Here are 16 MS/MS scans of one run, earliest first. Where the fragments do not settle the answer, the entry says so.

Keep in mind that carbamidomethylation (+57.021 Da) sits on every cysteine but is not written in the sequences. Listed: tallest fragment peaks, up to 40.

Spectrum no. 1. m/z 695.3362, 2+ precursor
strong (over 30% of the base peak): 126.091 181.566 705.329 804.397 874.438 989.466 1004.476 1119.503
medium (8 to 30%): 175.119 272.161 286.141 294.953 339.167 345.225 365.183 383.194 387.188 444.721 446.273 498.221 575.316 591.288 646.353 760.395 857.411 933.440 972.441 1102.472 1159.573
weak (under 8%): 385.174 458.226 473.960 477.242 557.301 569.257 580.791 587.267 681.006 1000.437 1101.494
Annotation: 126.09 immonium K(ac)-NH3, 175.12 y1, 345.23 y2, 383.19 b3-H2O, 387.19 int. TK(ac)D, 446.27 y3, 498.22 b4-H2O, 557.30 y4-H2O, 575.32 y4, 646.35 y5, 760.40 y6, 857.41 y7-NH3, 874.44 y7, 972.44 y8-NH3, 989.47 y8, 1159.57 y9
ID: ETK(ac)DNNAETK(ac)R
How sure: probable, 90%

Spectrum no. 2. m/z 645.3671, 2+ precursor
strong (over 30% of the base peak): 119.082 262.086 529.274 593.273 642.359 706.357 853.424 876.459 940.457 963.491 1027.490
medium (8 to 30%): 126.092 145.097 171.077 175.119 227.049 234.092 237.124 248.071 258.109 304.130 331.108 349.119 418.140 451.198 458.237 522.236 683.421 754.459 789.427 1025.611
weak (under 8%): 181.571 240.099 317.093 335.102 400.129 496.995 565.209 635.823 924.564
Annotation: 126.09 immonium K(ac)-NH3, 175.12 y1, 237.12 a2, 683.42 y5, 754.46 y6, 924.56 y7, 1025.61 y8
ID: TYTK(ac)APK(ac)IQR
How sure: possible, 40%

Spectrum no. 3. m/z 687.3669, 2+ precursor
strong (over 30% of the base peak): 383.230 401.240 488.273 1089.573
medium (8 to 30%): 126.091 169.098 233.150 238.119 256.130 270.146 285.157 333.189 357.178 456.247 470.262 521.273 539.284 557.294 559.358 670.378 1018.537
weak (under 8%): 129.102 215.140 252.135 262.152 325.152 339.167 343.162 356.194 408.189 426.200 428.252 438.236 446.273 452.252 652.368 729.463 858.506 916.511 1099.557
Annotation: 126.09 immonium K(ac)-NH3, 262.15 y2, 285.16 b2, 333.19 y3, 339.17 b3-NH3, 356.19 b3, 408.19 b6(2+), 446.27 y4, 521.27 b8(2+), 559.36 y5, 729.46 y6, 858.51 y7, 1018.54 y8, 1089.57 y9
ID: NK(ac)ACEK(ac)LLASR
How sure: probable, 85%

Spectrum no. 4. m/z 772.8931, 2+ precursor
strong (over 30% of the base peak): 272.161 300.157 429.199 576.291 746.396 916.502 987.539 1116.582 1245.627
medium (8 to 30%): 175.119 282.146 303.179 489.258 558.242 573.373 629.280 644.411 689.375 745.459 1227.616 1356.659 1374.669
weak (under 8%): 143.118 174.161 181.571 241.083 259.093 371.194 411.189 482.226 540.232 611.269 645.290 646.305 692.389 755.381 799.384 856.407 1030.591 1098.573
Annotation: 143.12 a1, 175.12 y1, 241.08 int. EE-H2O, 259.09 int. EE, 272.16 a2, 282.15 b2-H2O, 300.16 b2, 303.18 y2, 371.19 int. EAK(ac), 411.19 b3-H2O, 429.20 b3, 489.26 y3, 540.23 b4-H2O, 558.24 b4, 576.29 y4, 611.27 b5-H2O, 629.28 b5, 689.38 y5, 746.40 y6, 799.38 b6, 856.41 b7, 916.50 y7, 987.54 y8, 1098.57 y9-H2O, 1116.58 y9, 1227.62 y10-H2O, 1245.63 y10, 1356.66 y11-H2O, 1374.67 y11
ID: K(ac)EEEAK(ac)GISWQR
How sure: probable, 90%

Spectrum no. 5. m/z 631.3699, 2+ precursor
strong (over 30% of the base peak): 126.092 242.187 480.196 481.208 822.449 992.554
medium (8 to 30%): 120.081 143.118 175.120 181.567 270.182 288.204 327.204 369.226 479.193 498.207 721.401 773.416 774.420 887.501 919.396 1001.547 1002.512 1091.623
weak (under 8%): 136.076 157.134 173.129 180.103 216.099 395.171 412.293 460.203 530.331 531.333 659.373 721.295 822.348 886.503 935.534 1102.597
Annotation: 126.09 immonium K(ac)-NH3, 136.08 immonium Y, 143.12 a1, 175.12 y1, 242.19 a2, 270.18 b2, 327.20 b3, 721.40 y6, 822.45 y7, 935.53 y8, 992.55 y9, 1091.62 y10
ID: K(ac)VGITGK(ac)YGVR
How sure: probable, 90%

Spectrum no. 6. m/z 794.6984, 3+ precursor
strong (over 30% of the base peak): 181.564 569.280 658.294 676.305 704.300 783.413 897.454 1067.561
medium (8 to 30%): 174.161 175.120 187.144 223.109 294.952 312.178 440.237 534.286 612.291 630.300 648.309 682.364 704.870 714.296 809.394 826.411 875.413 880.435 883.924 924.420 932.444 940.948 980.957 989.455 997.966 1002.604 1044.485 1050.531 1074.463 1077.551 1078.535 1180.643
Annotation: 175.12 y1, 312.18 y2, 440.24 y3, 534.29 y8(2+), 569.28 y4, 682.36 y5, 704.87 y11(2+), 783.41 y6, 826.41 y13(2+), 875.41 y14-NH3(2+), 880.44 y7-NH3, 883.92 y14(2+), 897.45 y7, 940.95 y15(2+), 989.46 y16-NH3(2+), 997.97 y16(2+), 1050.53 y8-NH3, 1067.56 y8, 1180.64 y9
ID: N(deam)GSQNNDNENNIK(ac)NTLEQHR
How sure: probable, 85%

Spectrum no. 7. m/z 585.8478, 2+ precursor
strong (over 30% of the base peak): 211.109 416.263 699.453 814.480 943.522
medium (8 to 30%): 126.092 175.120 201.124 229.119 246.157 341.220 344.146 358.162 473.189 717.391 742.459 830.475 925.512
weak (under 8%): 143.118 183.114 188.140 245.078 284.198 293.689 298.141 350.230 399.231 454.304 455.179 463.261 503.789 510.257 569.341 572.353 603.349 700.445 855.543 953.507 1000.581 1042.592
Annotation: 126.09 immonium K(ac)-NH3, 143.12 a1, 175.12 y1, 341.22 b2, 454.30 b3, 603.35 y5, 717.39 y6, 830.48 y7, 1000.58 y8
ID: K(ac)K(ac)INSLLDR
How sure: possible, 40%

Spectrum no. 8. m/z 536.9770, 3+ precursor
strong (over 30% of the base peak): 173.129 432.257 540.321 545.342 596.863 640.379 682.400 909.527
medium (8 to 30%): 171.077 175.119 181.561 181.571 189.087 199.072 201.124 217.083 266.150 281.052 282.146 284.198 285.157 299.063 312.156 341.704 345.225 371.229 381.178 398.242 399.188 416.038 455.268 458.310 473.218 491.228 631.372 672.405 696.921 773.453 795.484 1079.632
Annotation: 173.13 int. SL-CO, 175.12 y1, 189.09 a2, 199.07 b2-H2O, 201.12 int. SL, 217.08 b2, 284.20 int. LK(ac), 285.16 int. K(ac)N, 312.16 b3-H2O, 341.70 y5(2+), 345.23 y2, 371.23 int. SLK(ac), 398.24 y6(2+), 399.19 b4-H2O, 432.26 y3, 455.27 y7(2+), 540.32 y8(2+), 545.34 y4, 596.86 y9(2+), 631.37 y10-H2O(2+), 640.38 y10(2+), 682.40 y5, 696.92 y11(2+), 795.48 y6, 909.53 y7, 1079.63 y8
ID: ESLSLK(ac)NIHISK(ac)R
How sure: probable, 90%

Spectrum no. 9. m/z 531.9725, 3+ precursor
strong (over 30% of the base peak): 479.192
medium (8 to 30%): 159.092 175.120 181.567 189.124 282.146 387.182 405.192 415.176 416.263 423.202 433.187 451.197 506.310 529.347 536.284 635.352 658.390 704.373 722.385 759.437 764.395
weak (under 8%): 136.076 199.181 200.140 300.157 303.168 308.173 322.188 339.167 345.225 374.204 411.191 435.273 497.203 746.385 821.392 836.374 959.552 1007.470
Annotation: 175.12 y1, 308.17 b2, 345.23 y2, 405.19 b3-H2O, 416.26 y3, 423.20 b3, 529.35 y4, 536.28 b4, 635.35 b5, 658.39 y5, 704.37 b6-H2O, 722.39 b6, 759.44 y6, 959.55 y8
ID: HK(ac)DLVSITELAK(ac)R
How sure: probable, 90%

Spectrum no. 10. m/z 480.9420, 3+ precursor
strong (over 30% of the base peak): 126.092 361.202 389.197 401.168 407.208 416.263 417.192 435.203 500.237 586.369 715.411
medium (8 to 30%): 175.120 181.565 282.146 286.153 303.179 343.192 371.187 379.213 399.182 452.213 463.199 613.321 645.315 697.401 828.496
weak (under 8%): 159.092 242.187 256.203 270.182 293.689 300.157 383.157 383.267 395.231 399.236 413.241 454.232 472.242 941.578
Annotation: 126.09 immonium K(ac)-NH3, 175.12 y1, 242.19 int. K(ac)V-CO, 270.18 int. K(ac)V, 282.15 int. EK(ac)-H2O, 286.15 y2-NH3, 293.69 y4(2+), 300.16 int. EK(ac), 303.18 y2, 383.16 b3-H2O, 383.27 int. K(ac)VI, 395.23 int. IEK(ac)-H2O, 399.24 y3-NH3, 401.17 b3, 413.24 int. IEK(ac), 416.26 y3, 472.24 a4, 500.24 b4, 586.37 y4, 613.32 b5, 697.40 y5-H2O, 715.41 y5, 828.50 y6, 941.58 y7
ID: DDK(ac)VIIEK(ac)LQR
How sure: probable, 90%

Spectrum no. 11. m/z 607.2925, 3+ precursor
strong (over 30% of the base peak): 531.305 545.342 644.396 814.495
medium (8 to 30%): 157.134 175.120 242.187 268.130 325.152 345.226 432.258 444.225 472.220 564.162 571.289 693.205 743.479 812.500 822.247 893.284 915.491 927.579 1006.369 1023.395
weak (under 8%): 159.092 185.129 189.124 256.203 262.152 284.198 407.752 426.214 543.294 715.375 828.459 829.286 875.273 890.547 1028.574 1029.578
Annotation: 157.13 int. AL-CO, 159.09 immonium W, 175.12 y1, 185.13 int. AL, 256.20 int. LK(ac)-CO, 284.20 int. LK(ac), 345.23 y2, 407.75 y5(2+), 531.31 y3, 564.16 b5, 644.40 y4, 693.21 b6, 814.50 y5, 822.25 b7, 829.29 b8-CH4SO, 875.27 b8-H2O, 893.28 b8, 927.58 y6, 1006.37 b9
ID: M(ox)EDGDEEALK(ac)IWK(ac)R
How sure: probable, 90%

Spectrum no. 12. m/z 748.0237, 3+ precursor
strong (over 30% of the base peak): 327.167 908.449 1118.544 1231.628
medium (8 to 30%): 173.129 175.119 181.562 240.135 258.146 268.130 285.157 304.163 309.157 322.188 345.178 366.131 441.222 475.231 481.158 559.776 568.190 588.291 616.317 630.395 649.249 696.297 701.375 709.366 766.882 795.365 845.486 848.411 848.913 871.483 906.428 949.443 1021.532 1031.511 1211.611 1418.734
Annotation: 175.12 y1, 240.14 int. SK(ac)-H2O, 258.15 int. SK(ac), 304.16 y2, 327.17 b3-H2O, 345.18 b3, 366.13 int. SDY, 441.22 y3, 481.16 int. SDYD, 559.78 y8(2+), 588.29 y4, 616.32 y9(2+), 701.38 y5, 709.37 y11(2+), 766.88 y12(2+), 848.41 y13(2+), 848.91 y13(2+) isotope, 871.48 y6, 949.44 y15(2+), 1031.51 y7, 1118.54 y8, 1231.63 y9
ID: SSK(ac)SDYDSVISCK(ac)LFHER
How sure: probable, 90%

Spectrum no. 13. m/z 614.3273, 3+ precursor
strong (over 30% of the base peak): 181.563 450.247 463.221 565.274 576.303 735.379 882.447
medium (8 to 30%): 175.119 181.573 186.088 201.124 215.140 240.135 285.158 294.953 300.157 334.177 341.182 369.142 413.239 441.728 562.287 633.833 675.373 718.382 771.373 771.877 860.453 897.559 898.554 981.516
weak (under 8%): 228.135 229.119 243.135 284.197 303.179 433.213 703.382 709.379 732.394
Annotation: 175.12 y1, 186.09 int. GQ, 215.14 int. EI-CO, 228.14 int. QV, 243.14 int. EI, 285.16 int. VGQ, 300.16 int. K(ac)E, 303.18 y2, 334.18 b2, 413.24 int. K(ac)EI, 441.73 y6(2+), 450.25 y3, 463.22 b3, 565.27 y4, 576.30 b4, 675.37 b5, 732.39 b6, 735.38 y5, 860.45 b7, 882.45 y6, 981.52 y7
ID: YK(ac)EIVGQVFK(ac)DFQR
How sure: probable, 85%

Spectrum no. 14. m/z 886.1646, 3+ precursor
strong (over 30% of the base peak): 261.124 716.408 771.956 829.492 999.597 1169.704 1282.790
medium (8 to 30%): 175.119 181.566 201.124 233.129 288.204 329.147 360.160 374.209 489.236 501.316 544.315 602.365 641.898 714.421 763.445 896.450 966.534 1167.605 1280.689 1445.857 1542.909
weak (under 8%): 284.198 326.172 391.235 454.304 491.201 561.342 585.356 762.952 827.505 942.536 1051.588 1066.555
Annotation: 175.12 y1, 288.20 y2, 329.15 b3, 602.37 y5, 966.53 y16(2+), 1051.59 y17(2+)
ID: VNDIIK(ac)PLVK(ac)EHDIDQLNVTLR
How sure: possible, 40%

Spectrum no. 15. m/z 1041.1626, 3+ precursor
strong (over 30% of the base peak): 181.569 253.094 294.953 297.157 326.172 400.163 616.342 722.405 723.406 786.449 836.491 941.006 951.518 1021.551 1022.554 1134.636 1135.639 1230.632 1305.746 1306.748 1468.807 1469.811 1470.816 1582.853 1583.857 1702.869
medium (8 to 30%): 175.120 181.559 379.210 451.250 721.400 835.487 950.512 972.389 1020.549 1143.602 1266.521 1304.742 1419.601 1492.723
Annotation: 175.12 y1, 253.09 b2, 326.17 int. PLD, 400.16 b3, 616.34 y5, 786.45 y6, 972.39 b7, 1143.60 y9, 1230.63 y10, 1419.60 b10, 1492.72 y12, 1702.87 y14
ID: DHFFFYDYNK(ac)PLDFSDEIK(ac)GK(ac)VDR
How sure: possible, 40%

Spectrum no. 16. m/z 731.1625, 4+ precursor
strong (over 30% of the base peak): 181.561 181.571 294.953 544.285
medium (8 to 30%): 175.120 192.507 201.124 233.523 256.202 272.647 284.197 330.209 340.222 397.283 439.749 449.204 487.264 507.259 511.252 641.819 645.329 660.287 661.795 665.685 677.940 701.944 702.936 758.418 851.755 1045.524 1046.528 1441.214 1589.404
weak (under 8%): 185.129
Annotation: 175.12 y1, 185.13 b2, 272.65 y5(2+), 397.28 b4, 487.26 y13(3+), 544.29 y5, 645.33 y6, 758.42 y7, 1045.52 y10, 1046.53 y10 isotope
ID: IALVGPNGVGK(ac)STLLK(ac)IMTGELTPQSGR
How sure: unlikely, 30%

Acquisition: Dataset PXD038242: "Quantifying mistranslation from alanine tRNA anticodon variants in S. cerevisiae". Source species: Saccharomyces cerevisiae. Recorded for this sample: material: cells; medium: medium lacking leucine and uracil. enzyme=trypsin. Acquired on Orbitrap Eclipse with HCD.